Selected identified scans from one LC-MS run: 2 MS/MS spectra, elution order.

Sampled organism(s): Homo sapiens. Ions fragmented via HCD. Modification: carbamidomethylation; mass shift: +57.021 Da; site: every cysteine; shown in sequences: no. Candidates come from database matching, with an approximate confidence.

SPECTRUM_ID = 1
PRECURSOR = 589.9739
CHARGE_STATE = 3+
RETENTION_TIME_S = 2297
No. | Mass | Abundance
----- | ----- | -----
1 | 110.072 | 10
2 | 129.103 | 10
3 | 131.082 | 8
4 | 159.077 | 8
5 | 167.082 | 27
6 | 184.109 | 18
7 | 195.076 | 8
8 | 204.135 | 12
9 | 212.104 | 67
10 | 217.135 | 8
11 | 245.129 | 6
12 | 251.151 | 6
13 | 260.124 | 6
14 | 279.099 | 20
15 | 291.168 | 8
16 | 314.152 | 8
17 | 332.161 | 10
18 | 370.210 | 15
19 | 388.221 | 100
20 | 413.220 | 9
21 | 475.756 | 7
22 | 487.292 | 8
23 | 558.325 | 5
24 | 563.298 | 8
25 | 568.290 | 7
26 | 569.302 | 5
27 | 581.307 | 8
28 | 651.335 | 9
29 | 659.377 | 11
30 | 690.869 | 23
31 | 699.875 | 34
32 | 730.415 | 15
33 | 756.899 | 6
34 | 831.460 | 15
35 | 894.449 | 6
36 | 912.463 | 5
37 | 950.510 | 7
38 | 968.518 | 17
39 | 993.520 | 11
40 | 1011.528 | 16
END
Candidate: ASPNPFSVHTATAVPSGK, very strong, 99%
Mods: none
Formula: C78H122N22O25
Calculated monoisotopic mass: 1766.8951 Da
Matched intensity: 76%
Bonds covered: 12 of 17
Source protein: DNA polymerase alpha catalytic subunit (POLA1, P09884)
Assigned peaks:
110.072 → immonium H
129.103 → y1-H2O
131.082 → a2
159.077 → b2
184.109 → internal PN-CO
204.135 → y2
212.104 → internal PN
217.135 → internal PF-CO
245.129 → internal PF
291.168 → y3
314.152 → internal PFS-H2O
332.161 → internal PFS
370.210 → y4-H2O
388.221 → y4
475.756 → y10-H2O++
487.292 → y5
558.325 → y6
568.290 → internal PFSVH
569.302 → y12-NH3++
659.377 → y7
690.869 → y14-H2O++
699.875 → y14++
730.415 → y8
756.899 → y15++
831.460 → y9
950.510 → y10-H2O
968.518 → y10

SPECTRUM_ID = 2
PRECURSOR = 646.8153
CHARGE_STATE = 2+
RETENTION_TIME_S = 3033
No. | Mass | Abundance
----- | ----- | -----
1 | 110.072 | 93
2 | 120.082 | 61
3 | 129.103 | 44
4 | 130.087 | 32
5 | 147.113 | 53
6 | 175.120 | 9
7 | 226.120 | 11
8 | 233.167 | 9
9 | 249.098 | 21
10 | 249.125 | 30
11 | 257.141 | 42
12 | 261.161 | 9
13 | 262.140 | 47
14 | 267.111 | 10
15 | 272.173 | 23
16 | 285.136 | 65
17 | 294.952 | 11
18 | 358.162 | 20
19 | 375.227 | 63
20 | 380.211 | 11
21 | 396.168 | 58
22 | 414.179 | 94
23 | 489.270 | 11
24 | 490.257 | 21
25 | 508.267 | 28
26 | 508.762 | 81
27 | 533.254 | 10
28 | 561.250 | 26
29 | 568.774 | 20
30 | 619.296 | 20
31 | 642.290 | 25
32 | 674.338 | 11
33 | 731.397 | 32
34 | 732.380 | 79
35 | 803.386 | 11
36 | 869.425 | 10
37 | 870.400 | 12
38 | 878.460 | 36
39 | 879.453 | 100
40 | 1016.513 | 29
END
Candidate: FEHFLEN(+0.98)LDK, very strong, 99%
Mods: deamidation on N7
Formula: C60H85N13O19
Calculated monoisotopic mass: 1291.6085 Da
Matched intensity: 83%
Bonds covered: 8 of 9
Source protein: DNA primase small subunit (PRIM1, P49642)
Assigned peaks:
110.072 → immonium H
120.082 → immonium F
129.103 → y1-H2O
130.087 → y1-NH3
147.113 → y1
233.167 → internal FL-CO
249.098 → internal EH-H2O
249.125 → a2
257.141 → internal HF-CO
261.161 → internal FL
262.140 → y2
267.111 → internal EH
285.136 → internal HF
358.162 → internal LEN(+0.98)
375.227 → y3
396.168 → b3-H2O
414.179 → b3
490.257 → y4
508.762 → y8++
533.254 → a4
561.250 → b4
619.296 → y5
674.338 → b5
732.380 → y6
803.386 → b6
879.453 → y7
1016.513 → y8